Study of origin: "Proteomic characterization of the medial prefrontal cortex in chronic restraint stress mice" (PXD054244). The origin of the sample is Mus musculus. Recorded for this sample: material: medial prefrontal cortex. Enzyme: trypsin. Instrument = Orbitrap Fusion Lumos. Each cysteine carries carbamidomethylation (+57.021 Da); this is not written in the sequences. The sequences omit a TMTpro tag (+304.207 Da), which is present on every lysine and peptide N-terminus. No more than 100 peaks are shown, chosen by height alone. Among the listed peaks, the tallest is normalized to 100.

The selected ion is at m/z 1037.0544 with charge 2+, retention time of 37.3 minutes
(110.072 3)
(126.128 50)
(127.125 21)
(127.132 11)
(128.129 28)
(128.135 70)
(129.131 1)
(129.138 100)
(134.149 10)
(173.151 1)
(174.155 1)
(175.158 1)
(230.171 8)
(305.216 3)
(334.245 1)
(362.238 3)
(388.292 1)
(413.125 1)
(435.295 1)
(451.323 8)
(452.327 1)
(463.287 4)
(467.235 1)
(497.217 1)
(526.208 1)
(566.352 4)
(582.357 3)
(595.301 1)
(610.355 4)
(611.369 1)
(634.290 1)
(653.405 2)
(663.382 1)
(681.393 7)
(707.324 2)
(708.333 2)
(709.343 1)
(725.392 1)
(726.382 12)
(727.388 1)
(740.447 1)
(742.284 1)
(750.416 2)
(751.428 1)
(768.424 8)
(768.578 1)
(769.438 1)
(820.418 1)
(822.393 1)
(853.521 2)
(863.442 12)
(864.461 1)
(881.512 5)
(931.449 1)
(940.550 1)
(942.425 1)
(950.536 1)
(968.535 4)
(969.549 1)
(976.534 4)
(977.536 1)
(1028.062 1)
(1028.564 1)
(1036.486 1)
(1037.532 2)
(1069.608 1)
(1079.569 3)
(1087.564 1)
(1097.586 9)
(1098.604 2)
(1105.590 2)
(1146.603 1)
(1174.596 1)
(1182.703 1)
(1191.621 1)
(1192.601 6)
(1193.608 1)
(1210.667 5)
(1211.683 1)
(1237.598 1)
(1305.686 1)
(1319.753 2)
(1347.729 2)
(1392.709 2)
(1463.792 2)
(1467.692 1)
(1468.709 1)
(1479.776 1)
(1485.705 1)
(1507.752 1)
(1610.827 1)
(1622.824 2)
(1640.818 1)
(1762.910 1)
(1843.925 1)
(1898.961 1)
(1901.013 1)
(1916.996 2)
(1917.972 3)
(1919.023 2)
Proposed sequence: GTFASLSELHCDK 99%
Theoretical neutral mass: 2072.0858 Da
Error: +4.1 ppm
Share of listed intensity explained: 87%
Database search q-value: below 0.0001
Identified fragments:
110.072 → immonium H
126.128 → tag reporter
127.125 → tag reporter
127.132 → tag reporter
128.129 → tag reporter
128.135 → tag reporter
129.131 → tag reporter
129.138 → tag reporter
134.149 → tag reporter
305.216 → tag ion
334.245 → a_1
362.238 → b_1
413.125 → int HCD
435.295 → a_2
451.323 → y_1
452.327 → y_1 isotope
463.287 → b_2
526.208 → int LHCD
566.352 → y_2
582.357 → a_3
610.355 → b_3
663.382 → b_4-H2O
681.393 → b_4
726.382 → y_3
727.388 → y_3 isotope
750.416 → b_5-H2O
768.424 → b_5
853.521 → a_6
863.442 → y_4
881.512 → b_6
940.550 → a_7
950.536 → b_7-H2O
968.535 → b_7
976.534 → y_5
977.536 → y_5 isotope
1079.569 → b_8-H2O
1087.564 → y_6-H2O
1097.586 → b_8
1174.596 → y_7-H2O
1192.601 → y_7
1193.608 → y_7 isotope
1210.667 → b_9
1305.686 → y_8
1347.729 → b_10
1392.709 → y_9
1479.776 → a_11
1507.752 → b_11
1610.827 → y_11